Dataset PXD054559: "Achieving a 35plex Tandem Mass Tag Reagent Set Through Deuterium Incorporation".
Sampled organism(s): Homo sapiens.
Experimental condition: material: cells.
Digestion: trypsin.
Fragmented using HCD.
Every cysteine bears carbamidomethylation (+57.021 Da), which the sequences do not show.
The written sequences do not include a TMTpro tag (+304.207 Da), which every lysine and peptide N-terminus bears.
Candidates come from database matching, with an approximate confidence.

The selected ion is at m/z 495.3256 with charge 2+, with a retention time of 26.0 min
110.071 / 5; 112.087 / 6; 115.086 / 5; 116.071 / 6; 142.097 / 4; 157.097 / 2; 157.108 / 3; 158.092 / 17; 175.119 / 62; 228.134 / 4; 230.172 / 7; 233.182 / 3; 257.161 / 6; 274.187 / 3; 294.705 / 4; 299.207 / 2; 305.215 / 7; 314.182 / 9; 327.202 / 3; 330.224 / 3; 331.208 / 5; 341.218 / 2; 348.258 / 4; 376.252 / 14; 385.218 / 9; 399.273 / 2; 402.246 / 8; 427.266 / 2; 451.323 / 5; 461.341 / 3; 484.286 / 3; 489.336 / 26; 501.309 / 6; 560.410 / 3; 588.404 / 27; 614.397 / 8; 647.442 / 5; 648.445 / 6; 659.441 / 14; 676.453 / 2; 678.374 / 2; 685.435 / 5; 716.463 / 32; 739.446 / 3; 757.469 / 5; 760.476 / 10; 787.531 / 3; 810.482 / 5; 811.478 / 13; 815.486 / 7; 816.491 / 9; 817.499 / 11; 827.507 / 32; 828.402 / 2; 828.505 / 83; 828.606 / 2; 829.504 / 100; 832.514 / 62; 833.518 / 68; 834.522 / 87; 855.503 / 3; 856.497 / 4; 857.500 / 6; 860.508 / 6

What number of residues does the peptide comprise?
It contains 7 residues.

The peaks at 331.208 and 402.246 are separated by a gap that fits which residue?
With a residue mass of 71.037, alanine (A) matches the gap of 71.038.

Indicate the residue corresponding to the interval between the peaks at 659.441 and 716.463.
A difference of 57.022 is observed; it matches glycine (G), residue mass 57.021.

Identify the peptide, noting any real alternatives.
ALVAGVR
Confidence: secure

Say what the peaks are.
y1 +R (175.119), y2 +V (274.187), y3 +G (331.208), y4 +A (402.246), y5 +V (501.309), y6 +L (614.397), b1 +A (376.252), b2 +L (489.336), b3 +V (588.404), b4 +A (659.441), b5 +G (716.463), y1-H2O (157.108), y1-NH3 (158.092), y2-NH3 (257.161), y3-NH3 (314.182), y4-NH3 (385.218), y5-NH3 (484.286), a1 (348.258), a2 (461.341), a3 (560.410), VAG internal (228.134), VAGV internal (327.202), LVAG internal (341.218), imm(R-NH3) (112.087), cleaved tag (305.215)

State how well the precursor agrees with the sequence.
Theoretical m/z 495.3250; mass error +1.3 ppm.

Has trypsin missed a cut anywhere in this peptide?
None were missed.

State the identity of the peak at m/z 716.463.
m/z 716.463 corresponds to b5, i.e. the first 5 residues (ALVAG), charge 1+.

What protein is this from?
Mevalonate kinase (MVK, Q03426), residues 245 to 251.